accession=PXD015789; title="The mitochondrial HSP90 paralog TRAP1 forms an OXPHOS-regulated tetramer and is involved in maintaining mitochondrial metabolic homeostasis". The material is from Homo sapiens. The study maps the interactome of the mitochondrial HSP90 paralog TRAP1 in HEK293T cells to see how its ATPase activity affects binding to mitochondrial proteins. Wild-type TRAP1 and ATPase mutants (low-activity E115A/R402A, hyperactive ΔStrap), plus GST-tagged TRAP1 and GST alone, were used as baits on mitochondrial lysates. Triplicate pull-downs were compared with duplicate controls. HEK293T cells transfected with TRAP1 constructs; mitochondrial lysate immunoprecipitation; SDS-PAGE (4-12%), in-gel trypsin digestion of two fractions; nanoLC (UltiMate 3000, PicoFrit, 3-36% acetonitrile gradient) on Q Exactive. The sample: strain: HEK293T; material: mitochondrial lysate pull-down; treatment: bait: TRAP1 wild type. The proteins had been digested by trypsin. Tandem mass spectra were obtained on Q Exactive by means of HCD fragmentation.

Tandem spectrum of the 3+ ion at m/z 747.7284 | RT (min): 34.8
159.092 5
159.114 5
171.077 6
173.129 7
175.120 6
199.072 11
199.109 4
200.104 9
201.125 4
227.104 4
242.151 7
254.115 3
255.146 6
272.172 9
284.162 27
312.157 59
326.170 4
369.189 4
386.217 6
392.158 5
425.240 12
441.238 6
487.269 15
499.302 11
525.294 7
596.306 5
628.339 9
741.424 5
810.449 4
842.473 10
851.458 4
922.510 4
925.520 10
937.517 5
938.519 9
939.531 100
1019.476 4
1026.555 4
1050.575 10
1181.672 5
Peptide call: [Gln->pyro-Glu]-QAASSLQQASLKLFEM[Oxidation]AYKK 0.60
Annotation:
ion	m/z
b3+	254.12